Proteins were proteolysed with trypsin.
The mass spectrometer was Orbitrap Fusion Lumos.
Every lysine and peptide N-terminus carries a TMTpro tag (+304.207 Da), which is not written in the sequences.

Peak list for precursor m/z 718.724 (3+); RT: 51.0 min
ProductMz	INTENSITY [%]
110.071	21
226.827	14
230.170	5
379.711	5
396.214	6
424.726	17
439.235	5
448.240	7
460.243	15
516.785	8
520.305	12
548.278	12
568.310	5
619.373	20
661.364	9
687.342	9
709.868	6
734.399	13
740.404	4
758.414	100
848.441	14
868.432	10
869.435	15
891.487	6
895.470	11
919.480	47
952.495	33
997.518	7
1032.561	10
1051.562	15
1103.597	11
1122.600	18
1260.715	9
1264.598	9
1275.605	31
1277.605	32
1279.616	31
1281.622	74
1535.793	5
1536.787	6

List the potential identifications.
TNVN(deam)GGAIAVGHPLGASGTR
Posterior probability: 0.99

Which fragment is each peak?
y_6 at 548.278, y_7 at 661.364, y_8 at 758.414, y_8^2 at 379.711, y_9 at 895.470, y_9^2 at 448.240, y_10 at 952.495, y_11 at 1051.562, y_12 at 1122.600, y_17 at 1535.793, b_2 at 520.305, b_3 at 619.373, b_4 at 734.399, b_6 at 848.441, b_7 at 919.480, b_8 at 1032.561, b_9 at 1103.597, y_8-H2O at 740.404, y_9-H2O^2 at 439.235, a_7 at 891.487, immonium H at 110.071, y_17 isotope at 1536.787

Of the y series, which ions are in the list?
y6, y7, y8, y9, y10, y11, y12 and y17.

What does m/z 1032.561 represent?
You are looking at b_8 at m/z 1032.561, which corresponds to the first 8 residues (TNVNGGAI), charge 1+.

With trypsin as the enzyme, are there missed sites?
No missed cleavages.